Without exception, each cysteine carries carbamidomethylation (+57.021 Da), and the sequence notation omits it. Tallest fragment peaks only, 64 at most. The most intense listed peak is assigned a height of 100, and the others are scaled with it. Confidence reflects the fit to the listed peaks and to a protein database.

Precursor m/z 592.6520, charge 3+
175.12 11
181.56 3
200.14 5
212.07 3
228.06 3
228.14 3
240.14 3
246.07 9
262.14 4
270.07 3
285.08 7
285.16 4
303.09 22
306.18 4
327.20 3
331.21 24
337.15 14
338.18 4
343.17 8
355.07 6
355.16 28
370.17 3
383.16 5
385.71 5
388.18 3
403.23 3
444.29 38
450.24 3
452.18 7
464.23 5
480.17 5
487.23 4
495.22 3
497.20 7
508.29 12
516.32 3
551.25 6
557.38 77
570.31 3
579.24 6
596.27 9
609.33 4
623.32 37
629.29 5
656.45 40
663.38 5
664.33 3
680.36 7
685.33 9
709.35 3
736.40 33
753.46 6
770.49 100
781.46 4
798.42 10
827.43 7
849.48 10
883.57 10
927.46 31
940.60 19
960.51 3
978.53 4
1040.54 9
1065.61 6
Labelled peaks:
  175.12 y(1)
  338.18 y(2)
  508.29 y(3)
  623.32 y(4)
  736.40 y(5)
  849.48 y(6)
  978.53 y(7)
  570.31 b(4)
  685.33 b(5)
  343.17 b(5)^2+
  798.42 b(6)
  927.46 b(7)
  464.23 b(7)^2+
  1040.54 b(8)
  306.18 a(2)
  495.22 internal HDLE
Best candidate: K[Acetyl]YVHDLEILDK[Acetyl]YR
Match probability: 90%
Modifications: acetylation on K1 and acetylation on K11; Chemical formula: C82H126N20O24; Calculated monoisotopic mass: 1774.9254 Da; Mass error: +4.9 ppm; Matched intensity: 26%; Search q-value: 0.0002; Protein: Cell division control protein 24 (CDC24, P11433); Order not shown by the fragments: K1-H4

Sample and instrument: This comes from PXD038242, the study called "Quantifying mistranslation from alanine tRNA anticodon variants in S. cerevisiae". Organism: Saccharomyces cerevisiae. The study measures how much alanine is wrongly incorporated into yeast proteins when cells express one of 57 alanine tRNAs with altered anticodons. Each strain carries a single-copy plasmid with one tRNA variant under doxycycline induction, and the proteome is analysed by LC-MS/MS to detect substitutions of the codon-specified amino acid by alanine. Bead-beating lysis, reduction/alkylation, LysC digestion (or Sulfo-NHS acetylation plus trypsin for Lys variants), C18 stage-tip desalting; C18 nanoLC 95-min gradient, Orbitrap Eclipse data-dependent HCD MS/MS. The sample: material: cells; medium: medium lacking leucine and uracil. Cleaved with trypsin. MS2 spectra: HCD, acquired on Orbitrap Eclipse.